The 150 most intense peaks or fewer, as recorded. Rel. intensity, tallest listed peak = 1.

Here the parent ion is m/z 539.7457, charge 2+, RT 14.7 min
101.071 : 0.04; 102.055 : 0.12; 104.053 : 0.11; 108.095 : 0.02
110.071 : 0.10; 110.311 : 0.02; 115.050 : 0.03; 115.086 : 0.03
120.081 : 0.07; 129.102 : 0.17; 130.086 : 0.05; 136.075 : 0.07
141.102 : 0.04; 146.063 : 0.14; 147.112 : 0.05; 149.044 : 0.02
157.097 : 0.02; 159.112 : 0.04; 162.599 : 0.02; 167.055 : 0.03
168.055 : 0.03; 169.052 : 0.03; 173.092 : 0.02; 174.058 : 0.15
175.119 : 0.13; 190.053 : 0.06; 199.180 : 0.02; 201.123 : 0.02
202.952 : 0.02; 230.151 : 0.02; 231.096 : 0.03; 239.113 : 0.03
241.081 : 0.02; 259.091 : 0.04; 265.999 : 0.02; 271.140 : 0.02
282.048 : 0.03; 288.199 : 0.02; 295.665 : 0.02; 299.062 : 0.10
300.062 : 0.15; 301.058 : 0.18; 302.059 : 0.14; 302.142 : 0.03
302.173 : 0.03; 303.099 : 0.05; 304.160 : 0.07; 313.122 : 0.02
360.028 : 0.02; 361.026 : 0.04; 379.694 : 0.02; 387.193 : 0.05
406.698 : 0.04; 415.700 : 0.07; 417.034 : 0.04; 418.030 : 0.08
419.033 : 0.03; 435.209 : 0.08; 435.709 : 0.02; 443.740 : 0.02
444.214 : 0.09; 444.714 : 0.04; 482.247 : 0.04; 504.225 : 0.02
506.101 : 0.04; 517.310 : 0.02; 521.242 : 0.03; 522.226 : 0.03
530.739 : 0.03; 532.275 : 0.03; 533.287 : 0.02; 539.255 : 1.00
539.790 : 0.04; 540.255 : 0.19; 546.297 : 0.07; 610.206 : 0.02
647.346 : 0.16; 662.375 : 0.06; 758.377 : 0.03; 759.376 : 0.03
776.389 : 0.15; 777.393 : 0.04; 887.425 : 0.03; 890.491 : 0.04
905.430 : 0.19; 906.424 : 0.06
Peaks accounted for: 102.055 = immonium E, 104.053 = immonium M, 146.063 = a1, 174.058 = b1, 175.119 = y1, 303.099 = b2, 304.160 = y2, 379.694 = y5-H2O 2+, 444.214 = y6-H2O 2+, 444.714 = y6-H2O 2+ isotope, 530.739 = p-H2O 2+, 546.297 = y3, 647.346 = y4, 758.377 = y5-H2O, 776.389 = y5, 777.393 = y5 isotope, 887.425 = y6-H2O, 905.430 = y6
Peptide: [+42.0106]-MEETK[+114.0429]ER (99%)
Modified residues: acetylation on the N-terminus and a diglycine remnant of ubiquitin on K5; Calculated mass: 1077.4761 Da; Mass error: +0.7 ppm; Backbone bonds with an ion: 6 of 6; Taxon: Arabidopsis thaliana; Residues the ladder does not order: none

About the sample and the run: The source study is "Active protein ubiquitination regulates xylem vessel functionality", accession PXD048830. Sampled organism(s): Arabidopsis thaliana. Recorded for this sample: material: seedling; treatment: dexamethasone (DEX); dose: 10 uM; time: 6 h; medium: Murashige and Skoog medium; extract: ubiquitin remnant (K-ε-GG) peptide immunoprecipitation. The peptides result from digestion with trypsin. Setup: Q Exactive Plus, HCD.